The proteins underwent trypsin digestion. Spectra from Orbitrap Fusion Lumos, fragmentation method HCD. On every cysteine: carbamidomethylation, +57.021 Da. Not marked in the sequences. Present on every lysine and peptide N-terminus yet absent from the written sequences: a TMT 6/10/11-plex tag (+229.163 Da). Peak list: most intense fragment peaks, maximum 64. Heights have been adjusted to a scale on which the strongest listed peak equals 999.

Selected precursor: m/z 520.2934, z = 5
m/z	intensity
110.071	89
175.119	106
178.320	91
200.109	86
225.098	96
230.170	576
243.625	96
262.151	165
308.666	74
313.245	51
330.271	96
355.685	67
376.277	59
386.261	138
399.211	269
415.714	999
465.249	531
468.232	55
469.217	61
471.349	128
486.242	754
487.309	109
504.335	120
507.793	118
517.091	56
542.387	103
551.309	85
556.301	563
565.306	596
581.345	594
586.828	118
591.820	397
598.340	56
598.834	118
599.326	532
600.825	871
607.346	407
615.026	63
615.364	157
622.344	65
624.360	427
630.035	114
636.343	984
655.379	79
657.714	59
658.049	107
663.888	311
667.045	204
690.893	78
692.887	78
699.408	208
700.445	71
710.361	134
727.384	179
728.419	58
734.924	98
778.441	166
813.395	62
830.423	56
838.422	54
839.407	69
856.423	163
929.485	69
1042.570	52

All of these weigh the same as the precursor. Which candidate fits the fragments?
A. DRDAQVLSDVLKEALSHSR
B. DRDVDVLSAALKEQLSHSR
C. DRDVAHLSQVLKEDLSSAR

Answer B: DRDVDVLSAALKEQLSHSR. b and y ions that find a matching peak: 9 for A, 27 for B and 3 for C.

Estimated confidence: firm, 99%
Fragment annotation:
110.071	Imm-H
175.119	y1
200.109	y3++
225.098	int(SH)
230.170	cleaved tag
243.625	y4++
262.151	y2
308.666	b3++
355.685	y6-NH3++
399.211	y3
415.714	b5++
465.249	b6++
468.232	y4-H2O
469.217	y4-NH3
471.349	int(LK)
486.242	y4
487.309	int(KE)
542.387	int(ALK)
556.301	b8-H2O++
565.306	b8++
581.345	b12+++
591.820	b9-H2O++
598.340	y8-H2O++
598.834	y8-NH3++
599.326	y5
600.825	b9++
607.346	y8++
615.364	int(KEQ)
624.360	b13+++
636.343	b10++
655.379	y9-NH3++
663.888	y9++
667.045	b14+++
690.893	y10-NH3++
692.887	b11++
699.408	y10++
710.361	y6-NH3
727.384	y6
734.924	y11++
778.441	y12++
813.395	b5-NH3
830.423	b5
838.422	y7-H2O
839.407	y7-NH3
856.423	y7
929.485	b6
1042.570	b7